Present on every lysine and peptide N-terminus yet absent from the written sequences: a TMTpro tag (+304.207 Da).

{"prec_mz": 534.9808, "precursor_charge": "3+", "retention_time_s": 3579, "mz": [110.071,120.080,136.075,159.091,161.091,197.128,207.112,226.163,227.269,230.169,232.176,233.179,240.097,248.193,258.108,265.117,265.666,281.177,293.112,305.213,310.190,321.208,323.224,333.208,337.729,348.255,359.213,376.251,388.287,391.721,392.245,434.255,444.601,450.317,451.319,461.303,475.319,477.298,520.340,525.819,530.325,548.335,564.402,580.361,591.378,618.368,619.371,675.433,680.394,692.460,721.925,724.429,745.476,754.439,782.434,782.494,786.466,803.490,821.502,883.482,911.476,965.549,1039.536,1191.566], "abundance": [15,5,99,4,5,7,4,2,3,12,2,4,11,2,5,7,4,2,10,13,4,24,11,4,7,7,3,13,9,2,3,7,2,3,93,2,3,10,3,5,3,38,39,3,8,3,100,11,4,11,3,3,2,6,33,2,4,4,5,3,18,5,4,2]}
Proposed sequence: ATAAYEQLK [0.99]
Chemical formula: C60[13C]14H121N13[15N]4O21
Error: -4.3 ppm
Explained intensity: 74%
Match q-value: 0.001
Protein: Phosphatidylinositol-3-phosphatase SAC1 (SACM1L, Q9NTJ5)
Location: 2-10
What each peak is:
- immonium Y, 136.075
- y1^2+, 226.163
- internal EQ-H2O, 240.097
- internal EQ, 258.108
- internal YE-CO, 265.117
- internal YE, 293.112
- tag ion, 305.213
- a1, 348.255
- b1, 376.251
- y1, 451.319
- b2, 477.298
- a3, 520.340
- b3-H2O, 530.325
- b3, 548.335
- y2, 564.402
- a4, 591.378
- b4, 619.371
- y3-NH3, 675.433
- y3, 692.460
- a5, 754.439
- b5, 782.434
- y4-H2O, 803.490
- y4, 821.502
- a6, 883.482
- b6, 911.476
- b7, 1039.536

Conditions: Sampled organism(s): Homo sapiens. Sample details: strain: SK-MEL-28; material: melanoma cells. Proteins were proteolysed with trypsin. The measurements used Orbitrap Exploris 480 as the mass spectrometer and HCD for fragmentation.